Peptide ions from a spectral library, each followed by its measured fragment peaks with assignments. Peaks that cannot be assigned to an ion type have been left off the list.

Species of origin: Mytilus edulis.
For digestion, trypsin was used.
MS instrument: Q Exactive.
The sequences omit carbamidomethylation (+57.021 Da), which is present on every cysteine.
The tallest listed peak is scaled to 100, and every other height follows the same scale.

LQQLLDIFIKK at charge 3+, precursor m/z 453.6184
101.071|25 "imm(Q)"
120.081|67 "imm(F)"
129.102|100 "y1-H2O"
130.086|24 "y1-NH3"
147.112|28 "y1"
201.123|11 "int LD-CO"
214.152|20 "a2"
225.122|11 "b2-NH3"
229.117|21 "int LD"
233.164|20 "int IF-CO"
242.149|37 "b2"
242.186|8 "int IK"
257.197|8 "y2-H2O"
261.160|8 "int IF"
275.207|51 "y2"
342.200|10 "int LLD"
353.181|21 "b3-NH3"
370.205|39 "b3"
376.186|22 "int DIF"
388.290|25 "y3"
535.359|46 "y4"
550.844|11 "y9-NH3²⁺"
614.374|7 "y10-H2O²⁺"
648.443|10 "y5"
763.465|26 "y6"
876.544|23 "y7"
989.638|12 "y8"
Confidence: almost certain, 99%

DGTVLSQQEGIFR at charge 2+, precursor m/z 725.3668
101.071|6 "imm(Q)"
102.055|5 "imm(E)"
120.081|17 "imm(F)"
158.092|4 "y1-NH3"
171.113|2 "int GI"
173.055|4 "b2"
173.128|6 "int TV-CO"
175.118|16 "y1"
183.111|4 "int TV-H2O"
185.164|9 "int VL-CO"
201.122|5 "int TV"
213.159|9 "int VL"
233.164|6 "int IF-CO"
240.096|5 "int QE-H2O"
240.133|5 "int GTV-H2O"
246.107|9 "a3"
256.092|48 "b3-H2O"
258.107|4 "int QE"
258.144|3 "int GTV"
261.158|3 "int IF"
274.102|35 "b3"
305.159|3 "y2-NH3"
322.187|11 "y2"
345.175|3 "a4"
355.161|24 "b4-H2O"
373.171|8 "b4"
468.243|3 "b5-H2O"
486.250|3 "b5"
492.291|19 "y4"
621.334|12 "y5"
716.851|2 "precursor-NH3²⁺"
732.368|3 "y6-NH3"
749.390|19 "y6"
859.437|4 "y7-H2O"
860.430|7 "y7-NH3"
877.452|20 "y7"
946.472|3 "y8-H2O"
964.483|100 "y8"
1059.549|5 "y9-H2O"
1060.548|6 "y9-NH3"
1077.566|75 "y9"
1176.631|9 "y10"
Confidence: almost certain, 99%

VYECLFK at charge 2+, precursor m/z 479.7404
72.081|100 "imm(V)"
84.045|7 "imm(E-H2O)"
84.081|35 "imm(K-NH3)"
86.097|72 "imm(L/I)"
102.055|5 "imm(E)"
120.081|23 "imm(F)"
129.102|69 "y1-H2O"
130.086|11 "y1-NH3"
133.043|5 "imm(C(cam))"
136.076|82 "imm(Y)"
147.113|26 "y1"
235.143|33 "a2"
246.126|5 "int CL-CO"
263.137|2 "b2"
265.117|4 "int YE-CO"
272.069|5 "int EC-H2O"
274.122|6 "int CL"
290.079|8 "int EC"
293.113|5 "int YE"
294.181|15 "y2"
385.153|5 "int ECL-H2O"
403.162|5 "int ECL"
407.262|4 "y3"
453.143|13 "int YEC"
566.223|2 "int YECL"
567.295|11 "y4"
678.323|5 "y5-H2O"
696.337|21 "y5"
859.398|17 "y6"
Confidence: almost certain, 99%

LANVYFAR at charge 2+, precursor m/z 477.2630
72.081|21 "imm(V)"
86.096|100 "imm(L/I)"
87.055|9 "imm(N)"
120.081|12 "imm(F)"
136.075|21 "imm(Y)"
157.133|19 "a2"
158.092|2 "y1-NH3"
175.118|14 "y1"
185.128|11 "b2"
186.087|3 "int AN"
186.123|9 "int NV-CO"
214.118|3 "int NV"
219.112|1 "int FA"
246.156|2 "y2"
299.170|6 "b3"
311.138|2 "int YF"
376.198|2 "y3-NH3"
377.180|2 "int NVY"
393.223|7 "y3"
539.259|2 "y4-NH3"
556.286|22 "y4"
655.354|8 "y5"
752.367|4 "y6-NH3"
769.396|20 "y6"
823.405|3 "y7-NH3"
840.433|10 "y7"
Confidence: almost certain, 99%

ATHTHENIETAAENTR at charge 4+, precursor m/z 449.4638
145.096|8 "a2"
155.081|7 "b2-H2O"
158.092|13 "y1-NH3"
173.091|20 "b2"
175.118|34 "y1"
216.097|5 "int NT"
226.081|5 "int EN-H2O"
239.113|10 "int TH"
244.092|5 "int EN"
259.138|10 "y2-NH3"
267.107|4 "int HE"
276.165|23 "y2"
339.152|9 "b6²⁺"
372.198|5 "y3-H2O"
373.181|26 "y3-NH3"
381.150|7 "int HEN"
387.168|9 "b7-H2O²⁺"
390.208|88 "y3"
396.173|100 "b7²⁺"
411.197|7 "b4"
443.710|5 "b8-H2O²⁺"
452.715|40 "b8²⁺"
494.233|9 "int HENI"
501.239|36 "y4-H2O"
508.226|7 "b9-H2O²⁺"
517.238|29 "b9²⁺"
519.250|92 "y4"
530.247|6 "b5-H2O"
548.257|9 "b5"
558.755|45 "b10-H2O²⁺"
567.759|12 "b10²⁺"
572.273|12 "y5-H2O"
573.259|12 "y5-NH3"
590.288|76 "y5"
594.278|7 "b11-H2O²⁺"
661.323|11 "y6"
677.297|17 "b6"
763.350|6 "a7"
773.325|8 "b7-H2O"
791.340|59 "b7"
876.430|6 "a8"
886.407|4 "b8-H2O"
904.424|21 "b8"
1033.465|11 "b9"
1116.509|5 "b10-H2O"
Confidence: almost certain, 99%